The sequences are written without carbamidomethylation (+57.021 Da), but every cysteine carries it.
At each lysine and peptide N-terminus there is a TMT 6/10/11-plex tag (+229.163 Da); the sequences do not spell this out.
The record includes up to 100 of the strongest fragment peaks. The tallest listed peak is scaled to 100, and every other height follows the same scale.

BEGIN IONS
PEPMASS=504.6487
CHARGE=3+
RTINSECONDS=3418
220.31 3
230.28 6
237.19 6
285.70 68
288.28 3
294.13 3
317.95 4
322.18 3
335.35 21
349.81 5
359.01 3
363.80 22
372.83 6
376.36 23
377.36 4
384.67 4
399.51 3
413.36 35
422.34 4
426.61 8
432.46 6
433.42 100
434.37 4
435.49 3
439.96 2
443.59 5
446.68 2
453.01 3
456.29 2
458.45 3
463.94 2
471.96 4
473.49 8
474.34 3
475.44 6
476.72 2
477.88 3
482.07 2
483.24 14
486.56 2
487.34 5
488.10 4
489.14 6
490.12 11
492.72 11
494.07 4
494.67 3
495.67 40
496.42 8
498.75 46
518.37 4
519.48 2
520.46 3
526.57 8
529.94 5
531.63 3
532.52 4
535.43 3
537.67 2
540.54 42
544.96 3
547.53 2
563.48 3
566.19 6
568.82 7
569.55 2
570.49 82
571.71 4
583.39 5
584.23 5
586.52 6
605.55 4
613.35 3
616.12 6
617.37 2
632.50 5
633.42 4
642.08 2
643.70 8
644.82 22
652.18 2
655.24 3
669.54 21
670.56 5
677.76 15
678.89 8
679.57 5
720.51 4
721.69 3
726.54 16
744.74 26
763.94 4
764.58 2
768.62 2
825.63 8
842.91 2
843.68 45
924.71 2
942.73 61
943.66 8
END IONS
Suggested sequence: SGVLGTVVHGK 99%
Modified residues: only the fixed ones; Formula: C62[13C]8H120N16[15N]2O18; Monoisotopic mass: 1510.9237 Da; Precursor mass error: +0.4 ppm; Cleavages seen: 7 of 10; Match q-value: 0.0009; From protein: Mitochondrial carrier homolog 2 (Mtch2, Q791V5); Location: 80-90; Neutral mass: 1510.924 Da; Stretches of unproven order: S1-V3, G5-T6
Peak identities: 335.35 (y4²⁺) | 363.80 (b6-H2O²⁺) | 376.36 (y1) | 377.36 (y1 13C) | 413.36 (b7-H2O²⁺) | 426.61 (y6-H2O²⁺) | 433.42 (y2) | 434.37 (y2 13C) | 473.49 (b3) | 474.34 (b3 13C) | 498.75 (prec-H2O³⁺) | 540.54 (b9²⁺) | 570.49 (y3) | 586.52 (b4) | 669.54 (y4) | 670.56 (y4 13C) | 726.54 (b6-H2O) | 768.62 (y5) | 843.68 (b7) | 942.73 (b8) | 943.66 (b8 13C)

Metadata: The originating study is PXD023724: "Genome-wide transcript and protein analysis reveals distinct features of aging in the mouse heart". Taxon: Mus musculus. Cross-sectional aging study of hearts from genetically diverse Diversity Outbred mice at 6, 12 and 18 months of age, combining transcriptome and TMT proteome data to find age-related changes and genetic loci modulating them. Ten mice of mixed age and sex were labelled per TMT 10-plex batch, and each batch was fractionated. Sample conditions: strain: Diversity Outbred; material: heart; mixed in run: 10 mice of ages 6, 12 and 18 months, both sexes. The digest was prepared with trypsin. The fragmentation method was CID, and the measurements were made on Orbitrap Fusion. Fragment tolerance: 0.5 m/z.